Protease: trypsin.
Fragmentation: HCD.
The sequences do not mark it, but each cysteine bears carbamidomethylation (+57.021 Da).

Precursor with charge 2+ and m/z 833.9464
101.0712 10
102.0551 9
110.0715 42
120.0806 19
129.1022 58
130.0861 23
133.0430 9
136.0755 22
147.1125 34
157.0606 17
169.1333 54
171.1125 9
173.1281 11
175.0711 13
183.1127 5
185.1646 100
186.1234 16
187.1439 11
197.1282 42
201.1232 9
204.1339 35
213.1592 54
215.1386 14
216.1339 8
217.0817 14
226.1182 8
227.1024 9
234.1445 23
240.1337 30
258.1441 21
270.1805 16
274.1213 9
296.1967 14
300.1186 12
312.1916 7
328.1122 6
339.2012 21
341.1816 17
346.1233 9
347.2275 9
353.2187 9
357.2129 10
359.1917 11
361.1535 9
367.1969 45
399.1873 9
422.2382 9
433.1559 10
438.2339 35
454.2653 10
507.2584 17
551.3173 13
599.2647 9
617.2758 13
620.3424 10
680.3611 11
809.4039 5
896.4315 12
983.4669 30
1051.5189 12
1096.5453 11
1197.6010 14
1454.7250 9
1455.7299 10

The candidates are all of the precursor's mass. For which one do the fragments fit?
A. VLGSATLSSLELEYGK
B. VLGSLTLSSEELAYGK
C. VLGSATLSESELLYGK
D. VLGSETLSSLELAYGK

The answer is B.

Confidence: confident
Peak annotations:
102.0551: Imm-E
129.1022: y1-H2O
130.0861: y1-NH3
136.0755: Imm-Y
147.1125: y1
157.0606: internal-SS-H2O
171.1125: internal-LG
173.1281: internal-SL-CO
175.0711: internal-SS
183.1127: internal-SL-H2O
185.1646: a2
186.1234: y2-H2O
187.1439: internal-LT-CO
197.1282: internal-LT-H2O
201.1232: internal-SL
204.1339: y2
213.1592: b2
215.1386: internal-LT
217.0817: internal-SE
240.1337: internal-LGS-H2O
258.1441: internal-LGS
270.1805: b3
328.1122: internal-SEE-H2O
339.2012: b4-H2O
346.1233: internal-SEE
357.2129: b4
359.1917: internal-GSLT
367.1969: y3
433.1559: internal-SSEE
438.2339: y4
551.3173: y5
680.3611: y6
809.4039: y7
896.4315: y8
983.4669: y9
1096.5453: y10
1197.6010: y11
1454.7250: y14
1455.7299: y14 13C
Likely co-fragmented peptide: SDPVVSYRETVSEESNVLCLSK (3+), giving y2 234.1445, b3 300.1186, y3 347.2275, b4 399.1873, y4 507.2584, y5 620.3424